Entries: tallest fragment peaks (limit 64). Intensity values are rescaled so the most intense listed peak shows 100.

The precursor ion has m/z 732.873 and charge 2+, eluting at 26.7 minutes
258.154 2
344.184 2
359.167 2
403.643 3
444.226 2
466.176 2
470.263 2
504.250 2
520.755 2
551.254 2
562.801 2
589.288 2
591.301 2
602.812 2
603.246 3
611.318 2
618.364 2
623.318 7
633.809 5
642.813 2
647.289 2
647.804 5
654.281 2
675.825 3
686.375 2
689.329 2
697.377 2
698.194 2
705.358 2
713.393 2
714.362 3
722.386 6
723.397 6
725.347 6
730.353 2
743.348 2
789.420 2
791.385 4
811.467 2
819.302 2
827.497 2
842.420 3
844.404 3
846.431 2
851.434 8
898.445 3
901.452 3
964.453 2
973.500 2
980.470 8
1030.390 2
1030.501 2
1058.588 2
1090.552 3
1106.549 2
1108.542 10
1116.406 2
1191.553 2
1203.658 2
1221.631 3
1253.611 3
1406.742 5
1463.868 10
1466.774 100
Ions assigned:
ion	m/z
y2-CH4SO	258.154
y10^2	611.318
y5	623.318
y6-NH3	705.358
y6	722.386
b7-H2O	725.347
b7	743.348
b8	842.420
y7	851.434
y8	980.470
b10	1030.501
y9	1108.542
y10	1221.631
Candidate: GSVIQEEVSTIM(ox)R (firm, 99%)
PTMs: oxidation on M12
Elemental formula: C60H105N17O23S
Calculated monoisotopic mass: 1463.7290 Da
Explained intensity: 20%
Bonds covered: 7 of 12
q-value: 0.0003
Order not fixed by the main ion series: G1-V3, S9-T10, I11-R13

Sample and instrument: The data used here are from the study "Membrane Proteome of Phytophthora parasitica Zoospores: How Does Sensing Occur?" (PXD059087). Sample origin: Phytophthora nicotianae. The sample: material: zoospore flagella membrane fraction; time: zoospore stage; medium: V8 liquid medium, then 2% water agar for 7 days, zoospores released in water; extract: membrane-enriched (Mem-PER), SDS-PAGE gel band in-gel tryptic digest. Peptides were generated by digestion with trypsin. The data come from timsTOF Pro.